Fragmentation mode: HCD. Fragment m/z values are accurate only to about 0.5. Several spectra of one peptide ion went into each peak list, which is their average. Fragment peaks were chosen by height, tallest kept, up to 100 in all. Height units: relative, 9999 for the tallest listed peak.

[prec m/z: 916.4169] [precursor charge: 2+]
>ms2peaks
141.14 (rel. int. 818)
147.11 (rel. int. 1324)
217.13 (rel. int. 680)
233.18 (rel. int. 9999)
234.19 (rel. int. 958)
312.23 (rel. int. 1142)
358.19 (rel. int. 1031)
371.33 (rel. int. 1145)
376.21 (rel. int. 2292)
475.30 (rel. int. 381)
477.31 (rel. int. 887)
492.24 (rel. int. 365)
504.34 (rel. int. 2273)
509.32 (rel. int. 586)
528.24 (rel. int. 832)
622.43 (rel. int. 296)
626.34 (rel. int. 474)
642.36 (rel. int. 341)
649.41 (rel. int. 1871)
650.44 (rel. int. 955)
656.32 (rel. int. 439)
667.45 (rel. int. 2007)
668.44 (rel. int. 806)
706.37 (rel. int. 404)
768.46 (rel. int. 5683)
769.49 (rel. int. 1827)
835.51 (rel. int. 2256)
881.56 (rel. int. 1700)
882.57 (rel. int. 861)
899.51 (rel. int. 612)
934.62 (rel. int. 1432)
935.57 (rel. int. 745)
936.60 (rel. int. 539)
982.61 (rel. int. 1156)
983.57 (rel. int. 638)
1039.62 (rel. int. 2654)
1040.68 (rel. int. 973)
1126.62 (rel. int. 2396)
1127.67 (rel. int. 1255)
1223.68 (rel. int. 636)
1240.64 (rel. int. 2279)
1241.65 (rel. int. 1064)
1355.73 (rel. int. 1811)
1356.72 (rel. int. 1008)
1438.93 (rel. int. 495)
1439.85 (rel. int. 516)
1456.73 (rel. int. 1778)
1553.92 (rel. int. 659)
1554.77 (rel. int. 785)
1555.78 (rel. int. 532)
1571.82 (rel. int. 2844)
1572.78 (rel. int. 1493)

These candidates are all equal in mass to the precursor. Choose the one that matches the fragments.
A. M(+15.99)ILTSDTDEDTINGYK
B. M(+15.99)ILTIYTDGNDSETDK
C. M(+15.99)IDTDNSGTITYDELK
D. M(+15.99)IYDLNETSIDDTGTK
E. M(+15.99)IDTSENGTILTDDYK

C. b and y ions matched in the spectrum: 3 for A, 5 for B, 16 for C, 2 for D and 6 for E.

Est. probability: 0.99
Assigned peaks:
147.11	y1
233.18	a2
358.19	b3-H2O
371.33	y3-H2O
376.21	b3
477.31	b4
504.34	y4
649.41	y5-H2O
650.44	y5-H2O 13C
667.45	y5
668.44	y5 13C
706.37	b6
768.46	y6
769.49	y6 13C
881.56	y7
882.57	y7 13C
982.61	y8
983.57	y8 13C
1039.62	y9
1040.68	y9 13C
1126.62	y10
1127.67	y10 13C
1223.68	y11-NH3
1240.64	y11
1241.65	y11 13C
1355.73	y12
1356.72	y12 13C
1439.85	y13-NH3
1456.73	y13
1571.82	y14